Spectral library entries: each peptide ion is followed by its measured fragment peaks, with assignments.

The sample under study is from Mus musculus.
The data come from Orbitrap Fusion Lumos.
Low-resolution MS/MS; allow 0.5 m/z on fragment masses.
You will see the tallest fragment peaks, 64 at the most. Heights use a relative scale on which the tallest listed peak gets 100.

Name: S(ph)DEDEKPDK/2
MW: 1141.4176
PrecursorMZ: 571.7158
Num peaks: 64
129.1 79 y1-H2O
130.2 32
139.2 9
147.1 45 y1
155.1 18
157.0 21
173.1 15
175.1 9
183.1 13
185.1 27 b2-H3PO4
201.1 9
213.0 12
227.0 9
231.1 8
240.1 26
244.1 8 y2-H2O or y4++
245.1 13 y2-NH3
250.1 13
258.1 11
262.1 27 y2
268.1 11
276.2 10
295.1 9
296.1 15
297.1 8
314.1 48 b3-H3PO4
315.1 8
341.2 27 y3-H2O
359.2 100 y3
360.2 19 y3 13C
397.1 10
398.3 9
405.6 11
411.1 10
421.8 15
425.1 11
426.3 10
427.5 8
429.1 19 b4-H3PO4
430.3 11
442.1 10
460.3 13
466.4 8
469.3 8 y4-H2O
470.4 12
473.3 13
475.5 10
481.2 8
487.3 22 y4
488.3 10
508.4 10
513.5 19
514.3 20
522.6 32 prec-H3PO4++
523.3 33
553.3 11
554.3 12
558.2 10 b5-H3PO4
588.3 27
616.3 18 y5
699.3 20
731.4 30 y6
732.3 11 y6 13C
860.4 11 y7
Posterior probability: 99%

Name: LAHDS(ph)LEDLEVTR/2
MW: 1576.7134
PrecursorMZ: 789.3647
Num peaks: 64
129.1 13
130.1 8
136.1 7
147.0 6
157.1 6
158.1 5
167.1 5 b2-H2O
169.0 4
171.2 4
173.0 5
175.2 15 y1
183.1 6
185.1 10 b2
199.1 5
201.1 5
209.1 5
217.0 4
226.1 5
227.0 4
240.1 4
244.1 6
253.1 13
254.2 4
258.1 4
266.1 4
272.1 7
276.2 4 y2
284.1 7
296.2 4
304.1 4 b3-H2O
322.2 7 b3
323.2 5
340.2 4
341.2 4
375.2 4 y3
393.2 4
426.6 4
475.2 5
502.1 4
611.2 4
617.3 6 y5
618.6 4
639.7 5
644.4 9
645.6 4
648.3 10 y11-H3PO4++
652.9 6
657.3 6
662.1 4
665.4 4
674.4 9
689.4 4
691.4 100
692.6 6
697.4 4
732.4 7 y6
768.0 4
861.5 5 y7
959.8 4
974.4 5
1043.6 8 y9-H3PO4
1044.5 4 y9-H3PO4 13C
1158.6 9 y10-H3PO4
1159.6 5 y10-H3PO4 13C
Posterior probability: 99%

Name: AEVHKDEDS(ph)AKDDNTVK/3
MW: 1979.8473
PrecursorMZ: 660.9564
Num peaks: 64
129.1 97 y1-H2O
130.1 70
147.1 86 y1
155.1 22
173.1 64 a2
201.1 100 b2
209.1 22
237.1 37
246.1 27 y2
266.1 25
409.2 24 a4
410.2 20
437.2 35 b4
438.2 15
445.9 22 y8++
447.2 18
461.2 25 y4
480.4 25 y9-H3PO4++
488.1 21
497.2 18 b9-H3PO4++
509.4 19
528.4 38
529.2 39 y9++
537.5 24
541.2 16
561.4 25
562.1 16
563.3 20
565.4 22 b5
576.3 31 y5
579.7 26
589.8 17
594.0 15
597.1 15 b11-H3PO4++
598.9 14
602.5 23 y11-H3PO4++
603.4 27
612.0 41
612.9 16
617.0 16
621.0 19
625.2 20
628.5 60 prec-H3PO4+++
629.1 22
643.3 19
670.0 15
680.4 17 b6
691.3 57 y6
692.3 19 y6 13C
715.1 21
723.7 25
724.5 38
768.8 15 b14-H3PO4++
783.7 16
792.5 43 y14-H3PO4++
793.3 15
797.5 19
809.4 15 b7
810.5 19
811.4 17
819.5 35 y7
820.4 19 y7 13C
842.0 17
1064.4 20 b10-H3PO4
Posterior probability: 99%